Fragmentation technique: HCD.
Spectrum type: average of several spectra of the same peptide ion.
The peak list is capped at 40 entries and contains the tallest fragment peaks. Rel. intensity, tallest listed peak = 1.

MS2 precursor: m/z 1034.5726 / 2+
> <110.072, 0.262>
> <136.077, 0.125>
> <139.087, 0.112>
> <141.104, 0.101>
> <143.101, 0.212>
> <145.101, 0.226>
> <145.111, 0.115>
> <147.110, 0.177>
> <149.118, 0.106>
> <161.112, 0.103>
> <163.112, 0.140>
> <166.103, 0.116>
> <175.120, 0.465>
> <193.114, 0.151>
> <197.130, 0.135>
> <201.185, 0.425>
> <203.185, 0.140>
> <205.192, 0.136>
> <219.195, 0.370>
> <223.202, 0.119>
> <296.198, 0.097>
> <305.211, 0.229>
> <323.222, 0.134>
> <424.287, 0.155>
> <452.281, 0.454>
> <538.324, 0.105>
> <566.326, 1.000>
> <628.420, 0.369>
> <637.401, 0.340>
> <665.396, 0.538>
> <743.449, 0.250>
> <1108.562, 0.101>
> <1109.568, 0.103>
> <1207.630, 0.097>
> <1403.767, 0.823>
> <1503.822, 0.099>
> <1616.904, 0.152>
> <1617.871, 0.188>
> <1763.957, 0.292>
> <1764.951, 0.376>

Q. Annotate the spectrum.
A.
- 136.077: imm(Y)
- 175.120: y1
- 197.130: int VP
- 296.198: int VPV
- 305.211: whole tag
- 424.287: a1
- 452.281: b1
- 538.324: a2
- 566.326: b2
- 628.420: y5
- 637.401: a3
- 665.396: b3
- 743.449: y6
- 1108.562: y9
- 1109.568: y9 isotope
- 1207.630: y10
- 1403.767: y12
- 1616.904: y14

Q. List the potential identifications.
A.
- [+304.2054]-FNVPVVYSDDIVLQR (high, 99%)

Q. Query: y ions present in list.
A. y1, y5, y6, y9, y10, y12 and y14.

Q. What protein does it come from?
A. HTH-type transcriptional regulator HexR (hexR, P46118), residues 153 to 167.

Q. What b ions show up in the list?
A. b1, b2 and b3.